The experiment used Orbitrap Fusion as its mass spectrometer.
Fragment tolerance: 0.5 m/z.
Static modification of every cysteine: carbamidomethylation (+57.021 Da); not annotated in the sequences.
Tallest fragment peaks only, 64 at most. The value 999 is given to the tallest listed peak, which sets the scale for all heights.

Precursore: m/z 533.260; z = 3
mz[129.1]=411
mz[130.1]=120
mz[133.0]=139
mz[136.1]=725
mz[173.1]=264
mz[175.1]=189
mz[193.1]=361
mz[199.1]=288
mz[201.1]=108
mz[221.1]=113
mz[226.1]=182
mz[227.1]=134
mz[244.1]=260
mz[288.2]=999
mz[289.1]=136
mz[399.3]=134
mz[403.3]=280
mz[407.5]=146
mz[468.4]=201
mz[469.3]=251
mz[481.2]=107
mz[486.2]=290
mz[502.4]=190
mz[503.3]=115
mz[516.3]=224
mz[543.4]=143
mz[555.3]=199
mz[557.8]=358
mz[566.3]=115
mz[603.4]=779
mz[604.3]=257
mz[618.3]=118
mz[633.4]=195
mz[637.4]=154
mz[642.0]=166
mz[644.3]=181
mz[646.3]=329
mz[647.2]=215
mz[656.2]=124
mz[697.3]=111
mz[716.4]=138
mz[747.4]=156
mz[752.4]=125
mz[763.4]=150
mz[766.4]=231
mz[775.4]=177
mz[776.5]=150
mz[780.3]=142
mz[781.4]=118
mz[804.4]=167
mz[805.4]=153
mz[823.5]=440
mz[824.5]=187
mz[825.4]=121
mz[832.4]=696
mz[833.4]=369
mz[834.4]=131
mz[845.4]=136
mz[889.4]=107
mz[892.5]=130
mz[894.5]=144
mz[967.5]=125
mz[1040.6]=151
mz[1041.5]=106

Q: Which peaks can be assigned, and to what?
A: y1 (175.1), y2 (288.2), y3 (403.3), y4 (516.3), y5 (603.4), y6 (766.4), y7 (823.5), b3 (399.3), b4 (486.2), b5 (646.3), b6 (775.4), b7 (832.4), b4-NH3 (469.3), a1 (129.1), a5 (618.3), imm. Y (136.1), y5 13C (604.3), y7 13C (824.5), b7 13C (833.4)

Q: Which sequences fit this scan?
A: {"RELSCEGYSIDLR": 0.99}

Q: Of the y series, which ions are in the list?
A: y1, y2, y3, y4, y5, y6 and y7.